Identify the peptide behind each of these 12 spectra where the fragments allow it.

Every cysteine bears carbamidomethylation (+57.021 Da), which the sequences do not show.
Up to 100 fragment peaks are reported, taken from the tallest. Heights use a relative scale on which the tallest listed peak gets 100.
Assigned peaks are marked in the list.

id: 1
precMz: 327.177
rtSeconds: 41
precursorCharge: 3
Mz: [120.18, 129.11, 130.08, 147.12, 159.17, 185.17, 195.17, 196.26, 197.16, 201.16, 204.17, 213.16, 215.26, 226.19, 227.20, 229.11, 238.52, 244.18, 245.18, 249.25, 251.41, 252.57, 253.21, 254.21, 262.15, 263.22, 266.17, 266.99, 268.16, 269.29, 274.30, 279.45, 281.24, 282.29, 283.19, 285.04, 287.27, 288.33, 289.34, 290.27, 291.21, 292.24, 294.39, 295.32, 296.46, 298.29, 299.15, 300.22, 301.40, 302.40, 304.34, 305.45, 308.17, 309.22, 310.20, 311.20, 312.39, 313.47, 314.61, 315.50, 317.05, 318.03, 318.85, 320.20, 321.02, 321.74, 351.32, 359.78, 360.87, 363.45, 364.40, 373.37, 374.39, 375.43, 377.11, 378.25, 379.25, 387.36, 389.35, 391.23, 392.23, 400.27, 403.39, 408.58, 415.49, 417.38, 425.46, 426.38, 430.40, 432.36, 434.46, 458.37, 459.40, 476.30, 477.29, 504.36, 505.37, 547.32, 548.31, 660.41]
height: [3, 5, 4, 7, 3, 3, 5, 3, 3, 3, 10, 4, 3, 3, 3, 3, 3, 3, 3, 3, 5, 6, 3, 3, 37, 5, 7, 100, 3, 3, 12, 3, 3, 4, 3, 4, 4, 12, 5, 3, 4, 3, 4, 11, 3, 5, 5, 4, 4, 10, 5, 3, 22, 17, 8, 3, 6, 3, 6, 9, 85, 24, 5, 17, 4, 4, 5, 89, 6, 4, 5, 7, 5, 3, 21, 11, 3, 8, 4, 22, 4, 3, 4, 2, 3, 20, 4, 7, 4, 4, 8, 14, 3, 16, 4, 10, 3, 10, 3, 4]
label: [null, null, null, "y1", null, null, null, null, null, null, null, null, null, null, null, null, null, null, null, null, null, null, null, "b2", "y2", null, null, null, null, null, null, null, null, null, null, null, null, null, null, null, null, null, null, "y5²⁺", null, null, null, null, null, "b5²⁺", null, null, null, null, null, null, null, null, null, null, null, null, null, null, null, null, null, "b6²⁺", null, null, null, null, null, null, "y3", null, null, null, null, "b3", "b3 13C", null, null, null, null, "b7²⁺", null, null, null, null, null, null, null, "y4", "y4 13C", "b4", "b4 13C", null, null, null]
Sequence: [+26.0157]-LNHLVDDK
Reliability: probable
Runners-up: none close
Mods: an acetaldehyde adduct on the N-terminus | Monoisotopic mass: 978.5134 Da | Cleavages seen: 6 of 7 | Neutral mass: 978.509 Da | Order not fixed by the main ion series: L1-N2

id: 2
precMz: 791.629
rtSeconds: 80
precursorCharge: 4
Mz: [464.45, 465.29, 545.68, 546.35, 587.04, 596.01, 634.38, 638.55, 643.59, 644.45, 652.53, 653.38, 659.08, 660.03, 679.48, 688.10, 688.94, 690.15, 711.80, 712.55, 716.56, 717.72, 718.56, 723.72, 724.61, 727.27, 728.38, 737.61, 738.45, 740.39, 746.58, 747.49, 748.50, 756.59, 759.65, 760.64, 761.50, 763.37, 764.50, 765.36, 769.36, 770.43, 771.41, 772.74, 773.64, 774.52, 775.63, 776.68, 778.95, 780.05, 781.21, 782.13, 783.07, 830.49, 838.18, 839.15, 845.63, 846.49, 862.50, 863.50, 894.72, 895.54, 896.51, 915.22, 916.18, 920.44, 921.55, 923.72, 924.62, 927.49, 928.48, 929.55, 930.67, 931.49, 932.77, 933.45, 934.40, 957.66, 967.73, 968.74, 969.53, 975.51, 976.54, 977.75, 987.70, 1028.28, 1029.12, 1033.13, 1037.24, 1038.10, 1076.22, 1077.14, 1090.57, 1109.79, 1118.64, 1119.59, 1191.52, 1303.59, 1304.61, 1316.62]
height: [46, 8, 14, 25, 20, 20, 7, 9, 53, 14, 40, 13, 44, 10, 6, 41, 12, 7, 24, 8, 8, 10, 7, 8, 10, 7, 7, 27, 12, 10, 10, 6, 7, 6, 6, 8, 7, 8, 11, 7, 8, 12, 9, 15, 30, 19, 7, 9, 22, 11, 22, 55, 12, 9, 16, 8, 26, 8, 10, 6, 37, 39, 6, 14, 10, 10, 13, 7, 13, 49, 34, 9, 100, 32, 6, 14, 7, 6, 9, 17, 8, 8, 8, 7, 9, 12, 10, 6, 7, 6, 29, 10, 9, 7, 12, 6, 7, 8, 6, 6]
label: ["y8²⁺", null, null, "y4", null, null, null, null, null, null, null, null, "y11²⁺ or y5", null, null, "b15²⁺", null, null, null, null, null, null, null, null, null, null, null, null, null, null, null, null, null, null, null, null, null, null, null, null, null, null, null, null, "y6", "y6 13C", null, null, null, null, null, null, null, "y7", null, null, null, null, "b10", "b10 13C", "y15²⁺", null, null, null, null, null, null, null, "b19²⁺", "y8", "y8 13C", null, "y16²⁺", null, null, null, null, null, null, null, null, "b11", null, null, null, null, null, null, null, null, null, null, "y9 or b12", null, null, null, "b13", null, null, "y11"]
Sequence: VAAGAGASNYIN[+0.9840]TIAVEDEPEYPGNLELER
Reliability: outside chance
Runners-up: VAAGAGASN[+0.9840]YINTIAVEDEPEYPGNLELER - outside chance
Same sequence; the site is what is uncertain.
Neutral mass: 3162.487 Da

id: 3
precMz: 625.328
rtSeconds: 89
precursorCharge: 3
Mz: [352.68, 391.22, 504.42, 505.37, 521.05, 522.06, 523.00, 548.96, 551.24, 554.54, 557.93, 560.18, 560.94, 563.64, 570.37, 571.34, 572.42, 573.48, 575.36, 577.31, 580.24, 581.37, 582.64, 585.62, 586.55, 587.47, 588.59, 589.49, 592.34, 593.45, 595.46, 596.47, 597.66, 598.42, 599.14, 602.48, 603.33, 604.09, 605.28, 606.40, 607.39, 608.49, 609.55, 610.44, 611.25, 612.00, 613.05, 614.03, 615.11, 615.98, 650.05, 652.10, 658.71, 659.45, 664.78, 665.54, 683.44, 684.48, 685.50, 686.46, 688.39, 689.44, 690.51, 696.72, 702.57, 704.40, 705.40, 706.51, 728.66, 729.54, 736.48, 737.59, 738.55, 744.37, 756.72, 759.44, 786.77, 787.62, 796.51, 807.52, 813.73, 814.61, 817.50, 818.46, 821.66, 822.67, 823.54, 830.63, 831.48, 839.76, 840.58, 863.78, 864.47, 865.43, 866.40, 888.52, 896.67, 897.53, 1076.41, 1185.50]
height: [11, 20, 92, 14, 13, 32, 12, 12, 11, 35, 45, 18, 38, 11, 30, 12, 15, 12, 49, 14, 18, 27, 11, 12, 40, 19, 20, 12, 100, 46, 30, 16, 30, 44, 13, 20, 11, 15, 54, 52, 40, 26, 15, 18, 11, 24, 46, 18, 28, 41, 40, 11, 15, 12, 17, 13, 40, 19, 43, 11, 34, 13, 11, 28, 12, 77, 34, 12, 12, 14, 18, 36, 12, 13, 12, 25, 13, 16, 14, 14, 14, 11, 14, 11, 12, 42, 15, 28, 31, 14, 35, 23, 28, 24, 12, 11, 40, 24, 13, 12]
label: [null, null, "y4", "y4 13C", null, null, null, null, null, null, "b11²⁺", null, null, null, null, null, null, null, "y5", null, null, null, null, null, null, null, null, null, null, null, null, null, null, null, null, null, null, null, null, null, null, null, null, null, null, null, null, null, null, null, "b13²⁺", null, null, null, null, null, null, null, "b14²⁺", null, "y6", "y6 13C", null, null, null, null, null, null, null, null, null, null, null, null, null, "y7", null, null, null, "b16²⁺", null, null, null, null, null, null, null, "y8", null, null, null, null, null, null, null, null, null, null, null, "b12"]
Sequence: VLASAWSQEAAAIADEIK at M+1
Reliability: probable
Runners-up: none close
Mods: none | Molecular formula: C83H133N21O28 | Monoisotopic mass: 1871.9629 Da | Cleavages seen: 6 of 17 | Neutral mass: 1872.962 Da (M+1 peak) | Order not fixed by the main ion series: V1-A10, D15-E16, I17-K18

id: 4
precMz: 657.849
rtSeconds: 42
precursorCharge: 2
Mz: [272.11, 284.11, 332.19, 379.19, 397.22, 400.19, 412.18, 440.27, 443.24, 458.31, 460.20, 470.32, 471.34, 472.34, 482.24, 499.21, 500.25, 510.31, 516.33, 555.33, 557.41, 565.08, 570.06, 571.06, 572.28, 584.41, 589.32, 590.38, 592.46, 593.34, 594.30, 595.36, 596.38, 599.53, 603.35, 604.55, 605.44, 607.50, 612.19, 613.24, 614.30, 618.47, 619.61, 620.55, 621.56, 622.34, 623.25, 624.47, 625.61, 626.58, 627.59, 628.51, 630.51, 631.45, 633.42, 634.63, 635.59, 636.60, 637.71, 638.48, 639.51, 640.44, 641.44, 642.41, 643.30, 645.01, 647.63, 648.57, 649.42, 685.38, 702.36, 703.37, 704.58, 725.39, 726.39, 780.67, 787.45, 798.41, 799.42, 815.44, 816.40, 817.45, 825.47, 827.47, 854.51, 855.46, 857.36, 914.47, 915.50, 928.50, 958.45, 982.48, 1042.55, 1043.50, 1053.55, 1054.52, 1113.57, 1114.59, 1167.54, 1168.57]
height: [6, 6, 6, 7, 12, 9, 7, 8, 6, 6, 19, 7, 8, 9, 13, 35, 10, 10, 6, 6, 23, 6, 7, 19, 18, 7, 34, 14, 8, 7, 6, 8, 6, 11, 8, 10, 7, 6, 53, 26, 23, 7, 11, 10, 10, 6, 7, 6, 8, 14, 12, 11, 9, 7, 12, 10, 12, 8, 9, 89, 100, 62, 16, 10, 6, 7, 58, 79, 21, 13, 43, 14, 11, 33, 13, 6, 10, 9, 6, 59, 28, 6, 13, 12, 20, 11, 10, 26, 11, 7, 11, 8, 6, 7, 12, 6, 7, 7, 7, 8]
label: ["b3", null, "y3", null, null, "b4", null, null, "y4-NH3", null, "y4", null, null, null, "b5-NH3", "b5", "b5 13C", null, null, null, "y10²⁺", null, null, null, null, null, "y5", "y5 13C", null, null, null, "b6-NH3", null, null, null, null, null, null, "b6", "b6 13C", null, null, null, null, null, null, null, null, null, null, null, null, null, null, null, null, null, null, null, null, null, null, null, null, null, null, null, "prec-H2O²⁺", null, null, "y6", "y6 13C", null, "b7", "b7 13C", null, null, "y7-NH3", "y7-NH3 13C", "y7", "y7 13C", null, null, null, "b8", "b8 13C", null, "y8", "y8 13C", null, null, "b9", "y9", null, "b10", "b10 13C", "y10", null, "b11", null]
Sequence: AEAQVIIEQANK at M+1
Reliability: probable
Runners-up: none close
Mods: none | Molecular formula: C56H96N16O20 | Monoisotopic mass: 1312.6987 Da | Cleavages seen: 10 of 11 | Neutral mass: 1313.683 Da (M+1 peak) | Order not fixed by the main ion series: A1-E2

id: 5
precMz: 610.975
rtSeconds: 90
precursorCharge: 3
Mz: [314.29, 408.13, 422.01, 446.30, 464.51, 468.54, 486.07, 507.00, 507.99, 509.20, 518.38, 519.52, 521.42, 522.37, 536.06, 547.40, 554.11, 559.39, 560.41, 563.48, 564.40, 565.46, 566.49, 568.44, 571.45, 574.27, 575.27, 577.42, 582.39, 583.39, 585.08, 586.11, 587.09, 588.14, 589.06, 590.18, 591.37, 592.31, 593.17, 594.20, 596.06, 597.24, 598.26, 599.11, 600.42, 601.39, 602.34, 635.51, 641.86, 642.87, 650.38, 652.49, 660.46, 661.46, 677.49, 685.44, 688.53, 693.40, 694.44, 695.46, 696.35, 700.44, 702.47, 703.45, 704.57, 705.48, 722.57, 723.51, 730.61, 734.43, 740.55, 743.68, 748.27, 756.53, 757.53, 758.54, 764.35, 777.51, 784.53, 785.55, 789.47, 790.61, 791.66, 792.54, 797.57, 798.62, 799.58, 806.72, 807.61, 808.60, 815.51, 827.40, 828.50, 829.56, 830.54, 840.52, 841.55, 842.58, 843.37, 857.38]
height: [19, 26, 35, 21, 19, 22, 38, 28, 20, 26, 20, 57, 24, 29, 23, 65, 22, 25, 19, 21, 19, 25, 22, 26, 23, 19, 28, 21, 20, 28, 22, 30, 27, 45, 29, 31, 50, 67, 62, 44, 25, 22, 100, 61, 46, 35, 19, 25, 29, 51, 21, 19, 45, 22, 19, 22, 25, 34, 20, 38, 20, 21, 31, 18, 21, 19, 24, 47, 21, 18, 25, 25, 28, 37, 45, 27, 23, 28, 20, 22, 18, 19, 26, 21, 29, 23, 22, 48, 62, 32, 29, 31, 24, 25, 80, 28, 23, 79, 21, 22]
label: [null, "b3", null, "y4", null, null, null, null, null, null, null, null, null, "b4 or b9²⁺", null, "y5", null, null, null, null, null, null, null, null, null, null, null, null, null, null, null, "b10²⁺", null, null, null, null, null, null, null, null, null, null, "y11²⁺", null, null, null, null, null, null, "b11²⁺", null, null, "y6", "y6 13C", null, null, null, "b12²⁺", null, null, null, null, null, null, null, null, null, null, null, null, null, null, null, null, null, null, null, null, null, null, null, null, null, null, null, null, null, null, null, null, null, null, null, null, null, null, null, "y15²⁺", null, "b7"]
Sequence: FLFNN[+0.9840]GYADQITSVLK
Reliability: favoured
Runners-up: FLFN[+0.9840]NGYADQITSVLK - outside chance
Same sequence; the site is what is uncertain.
Neutral mass: 1829.903 Da

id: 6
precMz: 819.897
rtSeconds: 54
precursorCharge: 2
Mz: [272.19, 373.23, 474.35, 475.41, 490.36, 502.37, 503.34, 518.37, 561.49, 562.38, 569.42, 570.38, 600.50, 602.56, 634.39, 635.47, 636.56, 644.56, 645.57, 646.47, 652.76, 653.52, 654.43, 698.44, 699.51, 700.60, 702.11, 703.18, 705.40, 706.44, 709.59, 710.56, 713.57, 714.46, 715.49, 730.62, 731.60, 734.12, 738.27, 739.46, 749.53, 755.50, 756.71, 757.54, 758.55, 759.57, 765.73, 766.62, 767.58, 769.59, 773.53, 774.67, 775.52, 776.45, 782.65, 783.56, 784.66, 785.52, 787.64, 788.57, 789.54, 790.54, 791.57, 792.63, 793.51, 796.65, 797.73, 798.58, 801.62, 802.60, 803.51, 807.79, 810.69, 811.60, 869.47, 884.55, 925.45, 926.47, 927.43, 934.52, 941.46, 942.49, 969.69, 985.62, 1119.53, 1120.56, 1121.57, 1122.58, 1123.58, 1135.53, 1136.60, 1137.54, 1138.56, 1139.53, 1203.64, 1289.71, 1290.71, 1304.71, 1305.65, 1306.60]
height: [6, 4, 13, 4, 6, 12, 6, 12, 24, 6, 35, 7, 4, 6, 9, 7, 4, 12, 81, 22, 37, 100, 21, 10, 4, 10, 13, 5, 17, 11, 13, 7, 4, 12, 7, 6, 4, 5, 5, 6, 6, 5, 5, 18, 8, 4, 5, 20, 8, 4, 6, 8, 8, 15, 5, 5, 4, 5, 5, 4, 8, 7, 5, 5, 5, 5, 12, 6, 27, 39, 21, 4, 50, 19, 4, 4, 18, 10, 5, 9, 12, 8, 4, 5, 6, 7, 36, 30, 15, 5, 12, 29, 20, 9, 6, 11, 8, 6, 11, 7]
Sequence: unidentified
Neutral mass: 1637.779 Da

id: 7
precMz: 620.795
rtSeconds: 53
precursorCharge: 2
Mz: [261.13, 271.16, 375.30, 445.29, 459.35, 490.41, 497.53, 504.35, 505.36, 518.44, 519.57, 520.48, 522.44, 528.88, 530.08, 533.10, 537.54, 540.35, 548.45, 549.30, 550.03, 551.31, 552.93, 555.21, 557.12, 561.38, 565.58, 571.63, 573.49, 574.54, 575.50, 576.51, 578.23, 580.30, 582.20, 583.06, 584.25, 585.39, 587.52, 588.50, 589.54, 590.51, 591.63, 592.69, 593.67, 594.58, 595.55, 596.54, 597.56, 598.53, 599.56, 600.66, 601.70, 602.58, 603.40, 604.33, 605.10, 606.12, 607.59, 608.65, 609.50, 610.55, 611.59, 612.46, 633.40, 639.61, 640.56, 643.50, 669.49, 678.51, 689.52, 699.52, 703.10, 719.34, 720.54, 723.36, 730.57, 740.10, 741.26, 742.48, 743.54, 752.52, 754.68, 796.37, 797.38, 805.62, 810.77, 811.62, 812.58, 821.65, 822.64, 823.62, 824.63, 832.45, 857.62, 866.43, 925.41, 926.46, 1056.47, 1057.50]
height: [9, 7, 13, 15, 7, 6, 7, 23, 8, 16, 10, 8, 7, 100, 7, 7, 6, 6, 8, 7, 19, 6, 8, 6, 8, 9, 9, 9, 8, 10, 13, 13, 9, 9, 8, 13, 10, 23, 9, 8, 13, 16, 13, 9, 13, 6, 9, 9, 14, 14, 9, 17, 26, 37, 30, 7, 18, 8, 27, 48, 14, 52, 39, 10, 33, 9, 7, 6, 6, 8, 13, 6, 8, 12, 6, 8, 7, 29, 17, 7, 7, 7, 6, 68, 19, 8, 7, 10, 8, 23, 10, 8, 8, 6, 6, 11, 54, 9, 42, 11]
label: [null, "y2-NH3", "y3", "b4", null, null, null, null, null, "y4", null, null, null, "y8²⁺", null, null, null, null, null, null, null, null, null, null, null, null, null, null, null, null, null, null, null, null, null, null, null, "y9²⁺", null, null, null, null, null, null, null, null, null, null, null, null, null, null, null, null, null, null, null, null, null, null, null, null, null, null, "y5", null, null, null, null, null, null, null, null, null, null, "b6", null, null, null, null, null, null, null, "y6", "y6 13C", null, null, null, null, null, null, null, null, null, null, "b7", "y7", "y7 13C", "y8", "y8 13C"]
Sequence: ALMEYDE[+14.0157]SLR
Reliability: favoured
Runners-up: ALMEYD[+14.0157]ESLR - outside chance
Same sequence; the site is what is uncertain.
Neutral mass: 1239.575 Da

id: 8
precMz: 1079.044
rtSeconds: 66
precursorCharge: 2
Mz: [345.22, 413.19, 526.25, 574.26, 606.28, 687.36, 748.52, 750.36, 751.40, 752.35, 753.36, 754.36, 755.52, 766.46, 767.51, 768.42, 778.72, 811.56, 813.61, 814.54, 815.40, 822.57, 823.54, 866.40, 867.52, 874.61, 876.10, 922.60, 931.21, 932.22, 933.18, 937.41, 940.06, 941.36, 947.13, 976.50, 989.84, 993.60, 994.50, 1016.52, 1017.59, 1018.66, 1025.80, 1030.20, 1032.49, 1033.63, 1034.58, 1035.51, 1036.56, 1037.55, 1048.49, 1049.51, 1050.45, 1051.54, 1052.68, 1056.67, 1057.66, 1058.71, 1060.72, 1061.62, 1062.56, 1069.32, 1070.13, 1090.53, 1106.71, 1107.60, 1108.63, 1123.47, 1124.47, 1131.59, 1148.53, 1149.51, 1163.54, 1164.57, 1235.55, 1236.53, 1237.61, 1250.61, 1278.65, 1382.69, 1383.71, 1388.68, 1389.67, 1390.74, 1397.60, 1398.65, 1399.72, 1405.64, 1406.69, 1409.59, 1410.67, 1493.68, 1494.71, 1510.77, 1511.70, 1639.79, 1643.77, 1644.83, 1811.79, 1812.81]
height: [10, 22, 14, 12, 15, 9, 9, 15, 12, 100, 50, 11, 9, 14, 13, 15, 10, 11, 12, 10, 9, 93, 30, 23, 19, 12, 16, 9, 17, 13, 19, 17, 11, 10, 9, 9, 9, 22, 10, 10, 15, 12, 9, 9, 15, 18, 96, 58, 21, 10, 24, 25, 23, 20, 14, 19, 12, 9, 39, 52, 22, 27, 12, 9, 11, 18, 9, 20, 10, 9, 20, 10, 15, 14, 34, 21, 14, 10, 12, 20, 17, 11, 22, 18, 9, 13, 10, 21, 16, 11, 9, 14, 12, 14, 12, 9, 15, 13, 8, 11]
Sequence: unidentified
Neutral mass: 2156.073 Da

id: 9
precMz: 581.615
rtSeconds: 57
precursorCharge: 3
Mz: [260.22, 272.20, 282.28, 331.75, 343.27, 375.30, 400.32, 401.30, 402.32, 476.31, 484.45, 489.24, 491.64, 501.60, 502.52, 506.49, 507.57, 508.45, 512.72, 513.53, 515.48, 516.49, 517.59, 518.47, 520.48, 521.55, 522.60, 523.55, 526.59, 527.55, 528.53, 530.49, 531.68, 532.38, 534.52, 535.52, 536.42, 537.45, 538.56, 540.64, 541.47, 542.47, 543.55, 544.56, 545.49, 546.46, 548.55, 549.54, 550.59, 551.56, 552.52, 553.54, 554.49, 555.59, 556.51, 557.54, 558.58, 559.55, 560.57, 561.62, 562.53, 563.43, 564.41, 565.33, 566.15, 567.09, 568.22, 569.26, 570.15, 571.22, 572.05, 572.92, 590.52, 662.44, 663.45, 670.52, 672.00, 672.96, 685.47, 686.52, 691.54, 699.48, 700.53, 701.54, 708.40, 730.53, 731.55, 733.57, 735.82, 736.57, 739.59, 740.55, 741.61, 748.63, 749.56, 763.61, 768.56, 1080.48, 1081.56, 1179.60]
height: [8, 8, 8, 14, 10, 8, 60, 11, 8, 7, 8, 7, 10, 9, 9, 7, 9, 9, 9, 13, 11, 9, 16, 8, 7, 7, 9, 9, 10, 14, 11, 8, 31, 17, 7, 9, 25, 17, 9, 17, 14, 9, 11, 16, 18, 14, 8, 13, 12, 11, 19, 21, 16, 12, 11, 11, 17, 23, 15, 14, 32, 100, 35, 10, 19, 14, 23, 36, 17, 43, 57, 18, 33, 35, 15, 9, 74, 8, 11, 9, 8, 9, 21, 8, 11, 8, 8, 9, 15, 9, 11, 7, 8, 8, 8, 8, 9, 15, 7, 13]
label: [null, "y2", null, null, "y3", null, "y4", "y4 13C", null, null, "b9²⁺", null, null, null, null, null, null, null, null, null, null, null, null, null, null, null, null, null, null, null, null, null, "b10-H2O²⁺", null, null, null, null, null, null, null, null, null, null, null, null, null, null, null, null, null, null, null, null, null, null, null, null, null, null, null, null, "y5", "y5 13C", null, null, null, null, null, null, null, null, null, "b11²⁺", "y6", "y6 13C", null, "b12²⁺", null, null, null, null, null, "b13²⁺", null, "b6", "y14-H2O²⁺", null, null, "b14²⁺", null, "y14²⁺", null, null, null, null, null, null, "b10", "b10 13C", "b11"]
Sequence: TYDTNIDGSIVYGAPR at M+1
Reliability: probable
Runners-up: none close
Mods: none | Molecular formula: C76H116N20O27 | Monoisotopic mass: 1740.8319 Da | Cleavages seen: 8 of 15 | Neutral mass: 1741.823 Da (M+1 peak) | Order not fixed by the main ion series: T1-Y2, D3-I6, D7-S9, P15-R16

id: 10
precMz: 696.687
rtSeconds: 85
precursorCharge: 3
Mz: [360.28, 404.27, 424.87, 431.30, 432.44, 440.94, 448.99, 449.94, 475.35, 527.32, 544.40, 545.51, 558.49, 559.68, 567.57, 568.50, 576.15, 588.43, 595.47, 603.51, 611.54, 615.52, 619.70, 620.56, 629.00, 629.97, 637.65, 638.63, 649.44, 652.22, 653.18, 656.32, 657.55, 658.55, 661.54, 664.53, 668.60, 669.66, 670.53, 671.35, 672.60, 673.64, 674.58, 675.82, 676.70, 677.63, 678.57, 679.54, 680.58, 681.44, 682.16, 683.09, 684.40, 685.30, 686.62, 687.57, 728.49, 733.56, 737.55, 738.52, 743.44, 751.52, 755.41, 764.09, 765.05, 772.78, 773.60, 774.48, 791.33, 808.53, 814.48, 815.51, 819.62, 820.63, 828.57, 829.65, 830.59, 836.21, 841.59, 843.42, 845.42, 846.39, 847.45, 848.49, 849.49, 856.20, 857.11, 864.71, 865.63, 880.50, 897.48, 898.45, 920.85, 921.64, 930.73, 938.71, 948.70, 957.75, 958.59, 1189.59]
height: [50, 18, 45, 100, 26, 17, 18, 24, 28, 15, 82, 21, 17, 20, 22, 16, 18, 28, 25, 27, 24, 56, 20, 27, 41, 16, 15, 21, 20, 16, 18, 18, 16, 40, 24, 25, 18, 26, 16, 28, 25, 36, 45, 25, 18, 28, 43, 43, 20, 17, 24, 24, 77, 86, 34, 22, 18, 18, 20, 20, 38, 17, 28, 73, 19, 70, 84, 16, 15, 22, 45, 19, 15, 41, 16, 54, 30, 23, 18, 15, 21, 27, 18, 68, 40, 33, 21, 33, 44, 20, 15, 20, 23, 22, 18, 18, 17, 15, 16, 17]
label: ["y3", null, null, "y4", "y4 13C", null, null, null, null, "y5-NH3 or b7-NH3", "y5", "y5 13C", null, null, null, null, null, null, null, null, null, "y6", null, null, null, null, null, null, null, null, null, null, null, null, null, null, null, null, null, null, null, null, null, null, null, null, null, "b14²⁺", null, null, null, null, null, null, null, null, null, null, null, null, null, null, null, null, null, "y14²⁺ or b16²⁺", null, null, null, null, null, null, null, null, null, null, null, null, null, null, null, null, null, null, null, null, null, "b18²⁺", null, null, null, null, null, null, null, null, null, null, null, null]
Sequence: ASAAAGDRAKASHYDALANAR at M+1
Reliability: uncertain
Runners-up: none close
Neutral mass: 2087.039 Da (M+1 peak)

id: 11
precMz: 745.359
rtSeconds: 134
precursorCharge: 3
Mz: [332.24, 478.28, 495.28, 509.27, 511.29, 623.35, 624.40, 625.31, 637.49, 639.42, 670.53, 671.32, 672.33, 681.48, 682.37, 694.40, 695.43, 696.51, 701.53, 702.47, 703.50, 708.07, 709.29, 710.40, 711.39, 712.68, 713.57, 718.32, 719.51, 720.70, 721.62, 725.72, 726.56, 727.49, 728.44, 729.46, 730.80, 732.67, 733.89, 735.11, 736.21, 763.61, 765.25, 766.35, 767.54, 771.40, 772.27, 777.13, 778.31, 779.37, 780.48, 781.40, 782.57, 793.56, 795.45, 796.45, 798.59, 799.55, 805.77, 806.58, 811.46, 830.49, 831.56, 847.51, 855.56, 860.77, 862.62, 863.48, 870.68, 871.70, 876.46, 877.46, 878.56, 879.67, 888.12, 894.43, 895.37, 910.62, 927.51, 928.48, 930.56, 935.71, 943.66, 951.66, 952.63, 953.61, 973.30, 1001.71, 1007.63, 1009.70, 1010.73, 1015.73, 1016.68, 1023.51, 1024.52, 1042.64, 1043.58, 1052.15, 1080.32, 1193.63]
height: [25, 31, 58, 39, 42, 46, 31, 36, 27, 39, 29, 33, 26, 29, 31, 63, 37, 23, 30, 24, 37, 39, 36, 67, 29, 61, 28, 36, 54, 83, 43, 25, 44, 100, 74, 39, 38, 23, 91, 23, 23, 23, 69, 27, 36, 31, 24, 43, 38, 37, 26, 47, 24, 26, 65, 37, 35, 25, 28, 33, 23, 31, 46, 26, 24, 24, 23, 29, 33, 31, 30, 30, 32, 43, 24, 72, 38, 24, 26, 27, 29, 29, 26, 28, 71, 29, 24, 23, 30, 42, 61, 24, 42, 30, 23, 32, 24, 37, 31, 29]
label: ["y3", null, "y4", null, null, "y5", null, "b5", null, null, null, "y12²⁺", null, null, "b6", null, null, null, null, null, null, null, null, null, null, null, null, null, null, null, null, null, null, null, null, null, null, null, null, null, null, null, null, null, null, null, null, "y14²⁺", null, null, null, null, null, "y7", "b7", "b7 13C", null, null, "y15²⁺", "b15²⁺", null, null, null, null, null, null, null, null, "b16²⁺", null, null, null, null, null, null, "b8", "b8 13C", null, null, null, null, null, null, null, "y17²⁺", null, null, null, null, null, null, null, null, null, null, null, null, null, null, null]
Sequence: NTDFFGLVDGLN[+0.9840]FAVQYQGK
Reliability: favoured
Runners-up: NTDFFGLVDGLNFAVQYQGK at M+1 - outside chance; N[+0.9840]TDFFGLVDGLNFAVQYQGK - outside chance
Neutral mass: 2233.055 Da

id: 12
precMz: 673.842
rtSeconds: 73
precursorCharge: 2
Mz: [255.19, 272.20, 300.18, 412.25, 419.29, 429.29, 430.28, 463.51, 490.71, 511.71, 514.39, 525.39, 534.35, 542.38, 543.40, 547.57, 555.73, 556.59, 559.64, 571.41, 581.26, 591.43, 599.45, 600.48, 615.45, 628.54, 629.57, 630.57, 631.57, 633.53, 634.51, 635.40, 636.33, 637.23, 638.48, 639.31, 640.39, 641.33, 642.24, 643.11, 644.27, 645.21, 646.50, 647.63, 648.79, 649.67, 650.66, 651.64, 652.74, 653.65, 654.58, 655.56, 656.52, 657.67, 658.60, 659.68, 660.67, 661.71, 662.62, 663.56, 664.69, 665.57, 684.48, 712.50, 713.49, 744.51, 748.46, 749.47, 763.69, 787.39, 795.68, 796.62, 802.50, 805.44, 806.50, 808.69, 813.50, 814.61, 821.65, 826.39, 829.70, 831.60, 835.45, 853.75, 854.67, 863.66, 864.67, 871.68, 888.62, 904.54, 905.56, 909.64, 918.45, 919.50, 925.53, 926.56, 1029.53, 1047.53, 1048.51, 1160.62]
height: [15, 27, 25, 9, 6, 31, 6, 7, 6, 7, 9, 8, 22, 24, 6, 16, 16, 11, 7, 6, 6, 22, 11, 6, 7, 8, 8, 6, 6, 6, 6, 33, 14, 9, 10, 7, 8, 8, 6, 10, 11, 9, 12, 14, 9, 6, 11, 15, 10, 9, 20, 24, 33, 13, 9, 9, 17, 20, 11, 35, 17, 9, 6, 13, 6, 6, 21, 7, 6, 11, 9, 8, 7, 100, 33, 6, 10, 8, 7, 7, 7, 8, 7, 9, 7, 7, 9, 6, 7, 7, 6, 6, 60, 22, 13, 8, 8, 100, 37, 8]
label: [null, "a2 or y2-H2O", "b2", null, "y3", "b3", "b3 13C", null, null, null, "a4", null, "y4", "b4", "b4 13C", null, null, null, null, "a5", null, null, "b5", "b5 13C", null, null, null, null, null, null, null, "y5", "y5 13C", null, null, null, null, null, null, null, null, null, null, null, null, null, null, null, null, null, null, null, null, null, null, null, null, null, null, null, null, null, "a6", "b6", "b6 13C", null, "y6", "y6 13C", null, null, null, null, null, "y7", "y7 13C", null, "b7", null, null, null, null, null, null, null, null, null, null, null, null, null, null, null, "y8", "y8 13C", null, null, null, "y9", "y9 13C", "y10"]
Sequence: WLELGLTDEE[+14.0157]K
Reliability: uncertain
Runners-up: WLELGLTDE[+14.0157]EK - outside chance
Same sequence; the site is what is uncertain.
Neutral mass: 1345.669 Da

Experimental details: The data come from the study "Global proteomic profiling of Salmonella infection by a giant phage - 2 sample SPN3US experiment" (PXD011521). Cells pelleted and boiled in SDS buffer; SDS-PAGE with six gel slices per lane; TCEP reduction, iodoacetamide alkylation, trypsin digestion; label-free HPLC-ESI-MS/MS on an LTQ Orbitrap Velos Pro. The proteins underwent trypsin digestion. Instrument for these spectra: LTQ Orbitrap Velos. Fragment m/z values are accurate only to about 0.5.